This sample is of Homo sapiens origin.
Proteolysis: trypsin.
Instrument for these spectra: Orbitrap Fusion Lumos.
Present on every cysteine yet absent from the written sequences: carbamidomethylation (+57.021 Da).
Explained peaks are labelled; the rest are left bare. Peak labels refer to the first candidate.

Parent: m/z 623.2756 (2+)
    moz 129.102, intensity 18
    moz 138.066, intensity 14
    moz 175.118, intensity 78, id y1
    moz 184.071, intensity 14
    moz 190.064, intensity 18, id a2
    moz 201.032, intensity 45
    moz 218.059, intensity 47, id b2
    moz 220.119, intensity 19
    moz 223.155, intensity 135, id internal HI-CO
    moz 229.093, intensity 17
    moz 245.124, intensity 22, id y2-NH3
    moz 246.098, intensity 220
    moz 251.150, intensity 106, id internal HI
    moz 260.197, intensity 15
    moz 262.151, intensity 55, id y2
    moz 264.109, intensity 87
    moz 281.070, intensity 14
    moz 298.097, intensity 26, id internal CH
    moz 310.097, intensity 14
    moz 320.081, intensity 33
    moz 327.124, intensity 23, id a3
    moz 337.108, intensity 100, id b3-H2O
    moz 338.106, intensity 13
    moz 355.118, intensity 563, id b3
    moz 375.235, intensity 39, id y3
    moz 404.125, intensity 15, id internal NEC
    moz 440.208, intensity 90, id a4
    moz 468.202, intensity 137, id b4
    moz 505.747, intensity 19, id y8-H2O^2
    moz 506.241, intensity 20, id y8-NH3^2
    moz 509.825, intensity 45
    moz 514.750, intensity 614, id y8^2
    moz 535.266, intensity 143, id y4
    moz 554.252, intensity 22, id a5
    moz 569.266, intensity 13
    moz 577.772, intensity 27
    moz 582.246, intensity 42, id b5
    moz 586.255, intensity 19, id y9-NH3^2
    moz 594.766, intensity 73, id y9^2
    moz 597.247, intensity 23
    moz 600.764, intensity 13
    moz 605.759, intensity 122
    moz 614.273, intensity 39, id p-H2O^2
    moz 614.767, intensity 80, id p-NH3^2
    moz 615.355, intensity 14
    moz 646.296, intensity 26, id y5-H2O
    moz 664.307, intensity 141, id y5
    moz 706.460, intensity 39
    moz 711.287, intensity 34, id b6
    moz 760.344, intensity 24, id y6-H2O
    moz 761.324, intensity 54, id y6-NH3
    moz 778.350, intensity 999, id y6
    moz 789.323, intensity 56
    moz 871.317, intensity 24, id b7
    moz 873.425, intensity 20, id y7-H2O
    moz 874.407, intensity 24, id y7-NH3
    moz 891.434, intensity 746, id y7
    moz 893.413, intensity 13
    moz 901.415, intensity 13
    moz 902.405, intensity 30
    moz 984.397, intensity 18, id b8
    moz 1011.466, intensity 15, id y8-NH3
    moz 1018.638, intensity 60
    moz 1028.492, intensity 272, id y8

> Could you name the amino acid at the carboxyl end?
That is arginine (R).

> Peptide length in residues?
The peptide is 10 residues long.

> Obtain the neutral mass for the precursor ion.
1244.537 Da. Working: subtract the proton mass 1.00728 from the m/z, then multiply by 2.

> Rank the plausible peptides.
{"GCHINECLSR": "very high"}